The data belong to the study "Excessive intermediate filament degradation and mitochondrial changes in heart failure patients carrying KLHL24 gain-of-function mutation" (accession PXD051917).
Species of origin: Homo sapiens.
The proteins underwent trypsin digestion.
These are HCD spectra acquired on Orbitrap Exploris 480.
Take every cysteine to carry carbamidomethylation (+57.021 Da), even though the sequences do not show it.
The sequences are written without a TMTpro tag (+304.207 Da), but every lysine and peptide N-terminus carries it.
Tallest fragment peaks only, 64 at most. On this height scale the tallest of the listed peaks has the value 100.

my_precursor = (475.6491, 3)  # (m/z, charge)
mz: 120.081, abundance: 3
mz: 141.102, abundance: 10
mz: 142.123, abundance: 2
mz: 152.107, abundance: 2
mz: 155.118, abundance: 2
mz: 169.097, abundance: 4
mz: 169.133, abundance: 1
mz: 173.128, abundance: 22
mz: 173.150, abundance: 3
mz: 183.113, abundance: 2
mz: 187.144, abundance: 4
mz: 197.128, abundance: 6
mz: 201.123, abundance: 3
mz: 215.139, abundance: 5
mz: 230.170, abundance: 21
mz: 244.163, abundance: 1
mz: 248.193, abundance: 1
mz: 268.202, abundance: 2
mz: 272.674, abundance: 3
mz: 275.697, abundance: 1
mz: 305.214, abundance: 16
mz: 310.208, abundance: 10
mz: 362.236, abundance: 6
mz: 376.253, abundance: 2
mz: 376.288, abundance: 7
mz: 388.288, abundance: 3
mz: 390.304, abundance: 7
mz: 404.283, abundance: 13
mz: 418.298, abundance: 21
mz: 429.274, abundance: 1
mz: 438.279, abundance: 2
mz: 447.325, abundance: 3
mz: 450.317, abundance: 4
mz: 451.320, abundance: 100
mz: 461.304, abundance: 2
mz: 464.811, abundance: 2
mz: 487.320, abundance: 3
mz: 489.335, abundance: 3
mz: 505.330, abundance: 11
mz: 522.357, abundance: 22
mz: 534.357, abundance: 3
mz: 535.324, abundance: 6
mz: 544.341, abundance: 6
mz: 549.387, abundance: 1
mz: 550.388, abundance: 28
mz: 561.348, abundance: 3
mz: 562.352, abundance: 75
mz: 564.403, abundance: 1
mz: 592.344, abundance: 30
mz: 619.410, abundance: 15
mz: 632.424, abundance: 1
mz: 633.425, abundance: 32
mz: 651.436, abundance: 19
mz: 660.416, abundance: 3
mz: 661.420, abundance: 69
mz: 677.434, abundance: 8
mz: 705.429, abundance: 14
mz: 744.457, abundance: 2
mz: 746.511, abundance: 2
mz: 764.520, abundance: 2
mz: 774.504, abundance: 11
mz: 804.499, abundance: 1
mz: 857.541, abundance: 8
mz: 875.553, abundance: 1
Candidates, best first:
  LSGVLTVK, probability 0.99
Mods: only the fixed ones | Explained intensity: 68% | Bond coverage: 7 of 7 | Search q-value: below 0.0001 | Protein's organism: Homo sapiens | Observed mass: 1423.925 Da | Order taken from the database: none
Peak annotations: 451.320 is y(1), 550.388 is y(2), 275.697 is y(2)++, 651.436 is y(3), 764.520 is y(4), 418.298 is b(1), 505.330 is b(2), 562.352 is b(3), 661.420 is b(4), 774.504 is b(5), 875.553 is b(6), 633.425 is y(3)-H2O, 746.511 is y(4)-H2O, 487.320 is b(2)-H2O, 544.341 is b(3)-H2O, 857.541 is b(6)-H2O, 390.304 is a(1), 534.357 is a(3), 173.128 is int(TV-CO), 183.113 is int(TV-H2O), 187.144 is int(LT-CO), 197.128 is int(LT-H2O), 201.123 is int(TV), 215.139 is int(LT), 305.214 is intact tag
Apparently also in the isolation window: VMGLVPAK, charge 3, m/z 474.97; its peaks: 522.357 is y(2), 535.324 is b(2), 592.344 is b(3), 619.410 is y(3), 705.429 is b(4), 804.499 is b(5)